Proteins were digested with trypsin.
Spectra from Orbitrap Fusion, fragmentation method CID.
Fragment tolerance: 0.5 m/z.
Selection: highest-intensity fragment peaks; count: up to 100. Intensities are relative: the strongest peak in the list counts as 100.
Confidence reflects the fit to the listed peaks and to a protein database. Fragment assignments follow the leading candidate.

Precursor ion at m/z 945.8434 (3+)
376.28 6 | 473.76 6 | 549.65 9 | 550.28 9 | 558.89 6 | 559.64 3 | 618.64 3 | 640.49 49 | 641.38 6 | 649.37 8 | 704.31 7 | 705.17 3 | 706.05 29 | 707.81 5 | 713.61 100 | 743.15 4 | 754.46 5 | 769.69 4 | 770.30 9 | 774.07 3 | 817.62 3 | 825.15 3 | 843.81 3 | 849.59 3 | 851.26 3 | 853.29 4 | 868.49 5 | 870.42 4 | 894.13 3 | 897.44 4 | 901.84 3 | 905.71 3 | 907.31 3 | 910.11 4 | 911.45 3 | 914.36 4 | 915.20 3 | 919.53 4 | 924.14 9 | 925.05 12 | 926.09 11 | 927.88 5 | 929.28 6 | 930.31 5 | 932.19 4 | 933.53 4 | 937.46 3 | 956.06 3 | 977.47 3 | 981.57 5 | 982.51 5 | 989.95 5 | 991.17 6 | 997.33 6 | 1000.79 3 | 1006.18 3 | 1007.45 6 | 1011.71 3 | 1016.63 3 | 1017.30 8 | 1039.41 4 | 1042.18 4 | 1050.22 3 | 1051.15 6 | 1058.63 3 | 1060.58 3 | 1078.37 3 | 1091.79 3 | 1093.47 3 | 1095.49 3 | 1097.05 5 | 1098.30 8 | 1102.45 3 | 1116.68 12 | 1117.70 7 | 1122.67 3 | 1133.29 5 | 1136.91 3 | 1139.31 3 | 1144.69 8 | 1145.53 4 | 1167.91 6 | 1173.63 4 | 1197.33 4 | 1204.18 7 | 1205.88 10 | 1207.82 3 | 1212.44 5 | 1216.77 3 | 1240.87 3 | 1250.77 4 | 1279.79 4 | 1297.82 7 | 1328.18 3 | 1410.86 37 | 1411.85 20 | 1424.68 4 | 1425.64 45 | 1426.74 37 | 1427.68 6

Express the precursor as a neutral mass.
Neutral mass = 3 × (m/z − 1.00728) = 2834.508 Da.

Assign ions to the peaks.
376.28 [y1 +K(+229.16)], 868.49 [y5], 981.57 [y6 +I], 1144.69 [y7 +Y], 1425.64 [y10 +PPS], 713.61 [y10(2+)], 770.30 [y11(2+) +I], 817.62 [b5], 1297.82 [b9], 1410.86 [b10 +I], 706.05 [b10(2+)], 1116.68 [b8-H2O], 1117.70 [b8-H2O isotope], 1145.53 [y7 isotope], 1411.85 [b10 isotope], 1426.74 [y10 isotope]

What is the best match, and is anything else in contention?
(+229.16)-ILTFLESTYIPPSYISEM(+15.99)EK(+229.16) - 0.99